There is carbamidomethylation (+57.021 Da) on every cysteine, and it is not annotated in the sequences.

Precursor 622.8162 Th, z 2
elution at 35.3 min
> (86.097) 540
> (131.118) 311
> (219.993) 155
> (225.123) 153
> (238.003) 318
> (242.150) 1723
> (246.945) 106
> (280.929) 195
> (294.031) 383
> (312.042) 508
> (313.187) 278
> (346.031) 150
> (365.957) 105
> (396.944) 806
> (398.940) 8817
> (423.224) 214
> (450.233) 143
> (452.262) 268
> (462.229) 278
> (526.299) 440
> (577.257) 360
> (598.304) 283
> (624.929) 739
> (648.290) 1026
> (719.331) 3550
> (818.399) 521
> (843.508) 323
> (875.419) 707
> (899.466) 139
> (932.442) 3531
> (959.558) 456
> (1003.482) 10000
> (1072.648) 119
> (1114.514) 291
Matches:
1) LQAGGVAADSEAR, 99%
Backbone bonds with an ion: 8 of 12
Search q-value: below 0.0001
Observed mass: 1243.618 Da
Identified fragments: 462.23 is y4, 577.26 is y5, 648.29 is y6, 719.33 is y7, 818.40 is y8, 875.42 is y9, 932.44 is y10, 1003.48 is y11, 242.15 is b2, 313.19 is b3, 526.30 is b6, 1114.51 is y12-NH3, 225.12 is b2-NH3, 86.10 is immonium L/I

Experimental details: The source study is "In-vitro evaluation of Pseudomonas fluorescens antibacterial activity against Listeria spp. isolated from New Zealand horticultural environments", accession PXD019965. The biological material was derived from Pseudomonas fluorescens. Conditions of this sample: material: cells; medium: BHI broth; time: 24 h growth; extract: whole-cell lysate, tryptic digest. For digestion, trypsin was used. Data acquired on TripleTOF 6600.